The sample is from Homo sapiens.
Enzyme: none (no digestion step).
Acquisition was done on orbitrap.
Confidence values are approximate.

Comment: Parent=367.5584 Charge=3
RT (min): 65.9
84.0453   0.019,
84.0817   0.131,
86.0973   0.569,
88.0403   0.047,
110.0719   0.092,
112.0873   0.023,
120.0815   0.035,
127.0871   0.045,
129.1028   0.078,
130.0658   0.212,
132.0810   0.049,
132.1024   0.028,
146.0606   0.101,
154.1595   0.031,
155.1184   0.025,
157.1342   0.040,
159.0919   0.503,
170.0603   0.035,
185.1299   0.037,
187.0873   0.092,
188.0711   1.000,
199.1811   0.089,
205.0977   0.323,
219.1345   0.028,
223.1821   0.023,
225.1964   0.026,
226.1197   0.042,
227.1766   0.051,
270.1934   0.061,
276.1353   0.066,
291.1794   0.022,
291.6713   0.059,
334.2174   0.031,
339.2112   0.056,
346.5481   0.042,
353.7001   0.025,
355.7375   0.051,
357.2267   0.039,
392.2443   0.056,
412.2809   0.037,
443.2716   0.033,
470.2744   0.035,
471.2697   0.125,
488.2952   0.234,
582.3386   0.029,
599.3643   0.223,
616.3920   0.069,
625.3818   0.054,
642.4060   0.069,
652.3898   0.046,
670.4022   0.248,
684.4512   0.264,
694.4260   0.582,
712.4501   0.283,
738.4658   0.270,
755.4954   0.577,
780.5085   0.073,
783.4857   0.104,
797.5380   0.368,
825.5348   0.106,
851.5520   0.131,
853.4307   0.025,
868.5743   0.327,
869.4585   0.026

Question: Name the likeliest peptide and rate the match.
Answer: RLSNKLLAW [99%]

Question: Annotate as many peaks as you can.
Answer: 205.0977 y1, 276.1353 y2, 270.1934 b2, 357.2267 b3, 471.2697 b4, 599.3643 b5, 712.4501 b6, 825.5348 b7, 187.0873 y1-18, 127.0871 b2-17^2, 339.2112 b3-18, 582.3386 b5-17, 291.1794 b5-18^2, 291.6713 b5-17^2, 443.2716 a4, 684.4512 a6, 797.5380 a7, 84.0817 K-17 immonium, 86.0973 L/I immonium, 112.0873 R-17 immonium, 159.0919 W immonium

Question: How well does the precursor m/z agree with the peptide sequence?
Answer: Calculated m/z 367.5573 implies an error of +2.9 ppm.

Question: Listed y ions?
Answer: y1 and y2.

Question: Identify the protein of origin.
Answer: Prostate tumor-overexpressed gene 1 protein (PTOV1, Q86YD1), residues 87 to 95.

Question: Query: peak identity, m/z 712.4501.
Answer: The identity of the m/z 712.4501 peak is b6: the first 6 residues (RLSNKL), charge 1+.